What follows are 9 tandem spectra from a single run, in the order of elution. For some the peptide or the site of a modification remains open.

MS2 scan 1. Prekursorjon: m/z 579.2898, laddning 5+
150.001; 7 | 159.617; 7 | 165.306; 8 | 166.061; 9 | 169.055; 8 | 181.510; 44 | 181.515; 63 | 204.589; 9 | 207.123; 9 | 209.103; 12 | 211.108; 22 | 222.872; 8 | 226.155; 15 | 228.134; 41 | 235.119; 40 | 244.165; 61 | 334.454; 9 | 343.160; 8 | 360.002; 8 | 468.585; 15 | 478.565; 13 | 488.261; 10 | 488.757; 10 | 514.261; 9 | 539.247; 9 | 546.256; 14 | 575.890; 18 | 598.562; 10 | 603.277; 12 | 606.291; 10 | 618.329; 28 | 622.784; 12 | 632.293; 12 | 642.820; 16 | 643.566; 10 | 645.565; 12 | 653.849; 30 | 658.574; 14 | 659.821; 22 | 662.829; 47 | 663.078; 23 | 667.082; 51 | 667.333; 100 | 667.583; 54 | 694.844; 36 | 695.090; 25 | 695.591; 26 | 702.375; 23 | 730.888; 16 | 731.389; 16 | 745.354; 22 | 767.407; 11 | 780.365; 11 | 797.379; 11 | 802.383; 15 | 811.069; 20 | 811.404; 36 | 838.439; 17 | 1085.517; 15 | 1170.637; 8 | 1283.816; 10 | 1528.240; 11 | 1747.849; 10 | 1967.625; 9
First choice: VQPHATMGRPDGANGPAFLHAHEKEPK, 0.90
Calculated monoisotopic mass: 2891.4249 Da
Precursor mass error: -4.3 ppm
Neutral mass: 2891.413 Da
Fragment annotation:
244.165  y2
767.407  y6
838.439  y7
618.329  y10++
653.849  y11++
702.375  y12++
468.585  y12+++
730.888  y13++
811.069  y23+++
228.134  b2
659.821  b13++
745.354  b15++
226.155  y2-H2O
211.108  b2-NH3
575.890  precursor-NH3^5
731.389  y13++ iso1
811.404  y23+++ iso1

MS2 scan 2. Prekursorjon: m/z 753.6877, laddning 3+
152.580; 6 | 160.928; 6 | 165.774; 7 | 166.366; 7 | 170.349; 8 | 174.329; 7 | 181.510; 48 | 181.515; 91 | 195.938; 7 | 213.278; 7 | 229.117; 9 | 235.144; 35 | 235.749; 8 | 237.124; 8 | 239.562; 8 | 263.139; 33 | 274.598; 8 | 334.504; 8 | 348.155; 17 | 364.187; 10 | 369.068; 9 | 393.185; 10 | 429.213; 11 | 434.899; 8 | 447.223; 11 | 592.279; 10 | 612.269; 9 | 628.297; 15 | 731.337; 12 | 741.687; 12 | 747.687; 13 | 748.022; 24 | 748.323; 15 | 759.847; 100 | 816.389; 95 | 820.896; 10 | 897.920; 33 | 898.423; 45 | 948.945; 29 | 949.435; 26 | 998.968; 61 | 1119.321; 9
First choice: YVTTYIGGGANNVTC[Carbamidomethyl]HTFQR, 0.90
Calculated monoisotopic mass: 2258.0539 Da
Precursor mass error: -5.6 ppm
Neutral mass: 2258.041 Da
Fragment annotation:
949.435  y7
731.337  y13++
759.847  y14++
816.389  y15++
897.920  y16++
998.968  y18++
263.139  b2
364.187  b3
628.297  b5
447.223  b4-H2O
235.144  a2
747.687  precursor-H2O+++
748.022  precursor-NH3+++
429.213  int. NNVT
898.423  y16++ iso1

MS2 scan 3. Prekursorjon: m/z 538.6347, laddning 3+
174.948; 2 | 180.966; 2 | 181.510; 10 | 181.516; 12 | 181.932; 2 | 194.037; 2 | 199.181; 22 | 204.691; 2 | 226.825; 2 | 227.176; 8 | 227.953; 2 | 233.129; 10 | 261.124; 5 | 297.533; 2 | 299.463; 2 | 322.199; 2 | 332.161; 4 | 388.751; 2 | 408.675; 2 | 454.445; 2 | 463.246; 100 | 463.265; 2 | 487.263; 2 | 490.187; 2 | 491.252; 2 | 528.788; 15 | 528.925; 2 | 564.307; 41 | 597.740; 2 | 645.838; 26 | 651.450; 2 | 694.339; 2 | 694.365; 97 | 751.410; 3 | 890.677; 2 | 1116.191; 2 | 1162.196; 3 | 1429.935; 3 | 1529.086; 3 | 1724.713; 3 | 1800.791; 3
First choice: LLPYAGWAVRPTGGR, 0.90
Calculated monoisotopic mass: 1612.8838 Da
Precursor mass error: -0.9 ppm
Neutral mass: 1612.882 Da
Fragment annotation:
487.263  y5
528.788  y10++
564.307  y11++
645.838  y12++
694.365  y13++
463.246  y13+++
227.176  b2
199.181  a2
233.129  int. PY-CO
261.124  int. PY
332.161  int. PYA

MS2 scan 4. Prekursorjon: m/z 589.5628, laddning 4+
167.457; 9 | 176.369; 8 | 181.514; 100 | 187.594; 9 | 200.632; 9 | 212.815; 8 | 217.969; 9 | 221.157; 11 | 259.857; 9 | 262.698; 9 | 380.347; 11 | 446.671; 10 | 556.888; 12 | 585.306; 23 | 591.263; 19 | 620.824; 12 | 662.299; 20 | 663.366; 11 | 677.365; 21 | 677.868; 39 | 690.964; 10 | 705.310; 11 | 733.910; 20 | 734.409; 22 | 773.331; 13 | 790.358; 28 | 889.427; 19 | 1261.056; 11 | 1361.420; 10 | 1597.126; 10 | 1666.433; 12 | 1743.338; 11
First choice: KDKLPSEEELIALVQAGEEEK, 0.90
Calculated monoisotopic mass: 2354.2217 Da
Precursor mass error: +0.2 ppm
Neutral mass: 2354.222 Da
Fragment annotation:
591.263  y5
662.299  y6
790.358  y7
889.427  y8
585.306  b10++
677.365  b12++
733.910  b13++
773.331  y7-NH3
734.409  b13++ iso1

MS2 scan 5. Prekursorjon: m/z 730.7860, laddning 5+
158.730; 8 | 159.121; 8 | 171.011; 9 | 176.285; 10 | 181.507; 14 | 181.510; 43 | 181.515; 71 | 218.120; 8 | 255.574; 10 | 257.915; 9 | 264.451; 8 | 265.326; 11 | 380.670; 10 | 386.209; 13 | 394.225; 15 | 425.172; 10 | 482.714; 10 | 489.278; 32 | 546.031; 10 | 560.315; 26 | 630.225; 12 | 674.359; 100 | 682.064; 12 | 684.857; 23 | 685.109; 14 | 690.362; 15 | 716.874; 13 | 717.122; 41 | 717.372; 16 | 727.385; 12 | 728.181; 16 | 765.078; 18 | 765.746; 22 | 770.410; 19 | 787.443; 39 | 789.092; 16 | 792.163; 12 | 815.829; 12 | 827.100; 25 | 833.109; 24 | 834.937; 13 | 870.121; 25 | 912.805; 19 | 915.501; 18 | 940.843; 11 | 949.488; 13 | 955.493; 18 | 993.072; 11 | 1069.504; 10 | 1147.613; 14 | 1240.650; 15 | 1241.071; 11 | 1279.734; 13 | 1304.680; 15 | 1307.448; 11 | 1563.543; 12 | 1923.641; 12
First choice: VEELFATHKEELIGAINRLEADQQQLNASVQR, 0.90
Calculated monoisotopic mass: 3648.8860 Da
Precursor mass error: +2.1 ppm
Neutral mass: 3648.894 Da
Fragment annotation:
489.278  y4
560.315  y5
674.359  y6
787.443  y7
394.225  y7++
915.501  y8
770.410  b13++
765.078  b20+++
827.100  b22+++
727.385  precursor-NH3^5

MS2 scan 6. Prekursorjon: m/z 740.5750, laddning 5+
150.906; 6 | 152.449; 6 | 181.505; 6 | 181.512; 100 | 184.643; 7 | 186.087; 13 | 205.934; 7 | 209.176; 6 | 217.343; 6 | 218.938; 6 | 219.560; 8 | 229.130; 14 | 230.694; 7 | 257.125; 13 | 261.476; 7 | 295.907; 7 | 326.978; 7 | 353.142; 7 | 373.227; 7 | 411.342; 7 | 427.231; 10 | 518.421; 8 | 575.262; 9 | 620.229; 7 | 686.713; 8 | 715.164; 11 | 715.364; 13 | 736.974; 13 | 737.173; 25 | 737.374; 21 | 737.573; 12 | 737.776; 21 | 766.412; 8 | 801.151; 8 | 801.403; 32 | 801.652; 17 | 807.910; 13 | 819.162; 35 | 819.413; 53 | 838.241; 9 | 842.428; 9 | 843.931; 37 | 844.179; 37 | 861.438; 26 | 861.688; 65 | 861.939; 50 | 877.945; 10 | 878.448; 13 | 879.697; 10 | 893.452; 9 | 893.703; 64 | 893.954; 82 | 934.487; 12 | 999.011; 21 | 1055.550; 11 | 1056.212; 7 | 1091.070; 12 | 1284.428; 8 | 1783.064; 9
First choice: GAGAAVAPHDAAESEALALELAAC[Carbamidomethyl]HDRTEAAILADLK, 0.90
Calculated monoisotopic mass: 3697.8370 Da
Precursor mass error: +0.4 ppm
Neutral mass: 3697.839 Da
Fragment annotation:
842.428  y15++
877.945  y16++
934.487  y17++
999.011  y18++
1055.550  y19++
1091.070  y20++
186.087  b3
257.125  b4
427.231  b6
229.130  a4
736.974  precursor-H2O^5
737.173  precursor-NH3^5
737.374  precursor-NH3^5 iso1
737.573  precursor-NH3^5 iso2
737.776  precursor-NH3^5 iso3
878.448  y16++ iso1

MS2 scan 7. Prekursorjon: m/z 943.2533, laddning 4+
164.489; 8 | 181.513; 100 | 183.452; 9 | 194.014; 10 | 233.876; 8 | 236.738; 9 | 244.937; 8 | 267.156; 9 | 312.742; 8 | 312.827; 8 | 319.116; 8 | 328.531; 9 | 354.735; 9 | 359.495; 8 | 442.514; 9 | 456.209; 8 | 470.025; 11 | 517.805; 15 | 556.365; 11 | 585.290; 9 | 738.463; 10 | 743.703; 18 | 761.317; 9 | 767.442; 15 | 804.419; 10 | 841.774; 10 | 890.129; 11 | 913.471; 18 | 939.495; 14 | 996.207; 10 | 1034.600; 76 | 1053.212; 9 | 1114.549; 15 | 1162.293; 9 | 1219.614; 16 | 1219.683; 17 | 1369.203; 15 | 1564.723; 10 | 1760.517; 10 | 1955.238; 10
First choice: LHNRPTISPTILM[Oxidation]ANM[Oxidation]YQNPLLNAPLGPDGLPIR, 0.60 or something else, 0.40
Neutral mass: 3768.984 Da
Fragment annotation:
767.442  y7
1034.600  y10
517.805  y10++
1219.683  y12
1114.549  b19++
1219.614  b21++
1369.203  y25-NH3++

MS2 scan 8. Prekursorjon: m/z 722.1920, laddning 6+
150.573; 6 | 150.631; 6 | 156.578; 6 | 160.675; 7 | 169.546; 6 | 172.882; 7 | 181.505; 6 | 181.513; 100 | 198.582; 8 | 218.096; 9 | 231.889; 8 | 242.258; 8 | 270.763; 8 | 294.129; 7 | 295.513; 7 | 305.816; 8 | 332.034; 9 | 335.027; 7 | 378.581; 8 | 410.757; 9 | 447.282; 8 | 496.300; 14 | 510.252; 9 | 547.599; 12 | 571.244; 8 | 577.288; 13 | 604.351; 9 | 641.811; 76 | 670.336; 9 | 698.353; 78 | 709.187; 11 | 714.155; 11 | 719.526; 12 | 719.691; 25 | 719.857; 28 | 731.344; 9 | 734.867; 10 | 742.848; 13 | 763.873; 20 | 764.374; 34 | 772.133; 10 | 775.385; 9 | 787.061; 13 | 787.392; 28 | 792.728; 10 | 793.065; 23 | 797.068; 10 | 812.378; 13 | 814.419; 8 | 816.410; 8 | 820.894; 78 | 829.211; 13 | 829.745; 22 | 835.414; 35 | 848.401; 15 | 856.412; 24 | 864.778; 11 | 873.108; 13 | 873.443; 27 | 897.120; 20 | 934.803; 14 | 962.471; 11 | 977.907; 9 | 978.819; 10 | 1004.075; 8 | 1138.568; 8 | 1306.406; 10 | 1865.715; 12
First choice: ATLADHEQM[Oxidation]LGGKDPLMVHTLTQLANMLEDRAEGEALHR, 0.55 or ATLADHEQMLGGKDPLM[Oxidation]VHTLTQLANMLEDRAEGEALHR, 0.35
Neutral mass: 4327.108 Da
Fragment annotation, assuming the first:
496.300  y4
577.288  y10++
641.811  y11++
698.353  y12++
763.873  y13++
820.894  y14++
547.599  y14+++
856.412  y15++
962.471  b18++
792.728  b22+++
835.414  b23+++
873.108  b24+++
934.803  b26+++
812.378  y14-NH3++
764.374  y13++ iso1
793.065  b22+++ iso1
873.443  b24+++ iso1

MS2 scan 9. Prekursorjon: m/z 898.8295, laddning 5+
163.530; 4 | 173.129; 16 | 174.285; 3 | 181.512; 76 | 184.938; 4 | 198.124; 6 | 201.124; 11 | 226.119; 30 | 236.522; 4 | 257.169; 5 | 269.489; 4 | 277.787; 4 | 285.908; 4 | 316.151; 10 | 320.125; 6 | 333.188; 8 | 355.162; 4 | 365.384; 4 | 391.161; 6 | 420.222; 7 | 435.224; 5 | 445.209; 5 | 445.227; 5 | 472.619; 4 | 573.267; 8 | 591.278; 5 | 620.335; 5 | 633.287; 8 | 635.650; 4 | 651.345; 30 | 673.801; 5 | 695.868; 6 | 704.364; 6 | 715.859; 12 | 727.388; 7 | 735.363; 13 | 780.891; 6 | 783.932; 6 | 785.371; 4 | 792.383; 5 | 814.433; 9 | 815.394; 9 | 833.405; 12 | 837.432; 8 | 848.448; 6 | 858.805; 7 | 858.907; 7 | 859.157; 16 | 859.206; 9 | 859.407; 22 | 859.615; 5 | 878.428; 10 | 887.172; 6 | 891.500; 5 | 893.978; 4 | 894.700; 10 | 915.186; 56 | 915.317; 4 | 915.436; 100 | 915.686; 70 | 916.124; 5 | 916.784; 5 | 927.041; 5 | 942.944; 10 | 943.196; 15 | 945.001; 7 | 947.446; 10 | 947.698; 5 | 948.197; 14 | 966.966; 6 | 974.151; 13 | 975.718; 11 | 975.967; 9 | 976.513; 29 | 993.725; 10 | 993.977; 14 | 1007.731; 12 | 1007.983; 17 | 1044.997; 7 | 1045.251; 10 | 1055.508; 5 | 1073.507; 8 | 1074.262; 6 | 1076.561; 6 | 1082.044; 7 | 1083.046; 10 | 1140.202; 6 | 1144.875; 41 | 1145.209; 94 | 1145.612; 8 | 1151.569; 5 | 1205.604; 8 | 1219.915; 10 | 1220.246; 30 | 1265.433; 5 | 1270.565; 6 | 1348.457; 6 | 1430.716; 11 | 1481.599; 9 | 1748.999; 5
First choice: TVDFGALEPQPGDEDERWFSFDPEVHVPRPQLSC[Carbamidomethyl]YLTR, 0.60 or something else, 0.40
Neutral mass: 4489.111 Da
Fragment annotation:
695.868  y11++
976.513  y16++
651.345  y16+++
1144.875  y28+++
1219.915  y30+++
858.805  y36^5
201.124  b2
316.151  b3
591.278  b6
704.364  b7
833.405  b8
445.209  b4-H2O
573.267  b6-H2O
815.394  b8-H2O
173.129  a2
1145.209  y28+++ iso1
1220.246  y30+++ iso1

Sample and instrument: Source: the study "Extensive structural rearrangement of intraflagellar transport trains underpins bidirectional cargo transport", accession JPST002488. Taxon: Chlamydomonas reinhardtii. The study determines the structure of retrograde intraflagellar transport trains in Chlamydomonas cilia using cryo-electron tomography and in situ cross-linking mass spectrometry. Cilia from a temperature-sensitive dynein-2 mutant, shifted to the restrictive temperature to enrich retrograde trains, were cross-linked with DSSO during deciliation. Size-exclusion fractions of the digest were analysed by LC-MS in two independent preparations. The sample: strain: CC-4422 (dhc1b-3, mt+); genotype: dhc1b-3 temperature-sensitive dynein-2 heavy chain mutant; material: cilia; treatment: 34 °C for 10 hours, in situ DSSO cross-linking; medium: Tris-acetate-phosphate (TAP); extract: DSSO cross-linked peptides, size exclusion chromatography fraction; fraction: SEC A3. Cleavage enzyme: trypsin. MS instrument: Orbitrap Eclipse.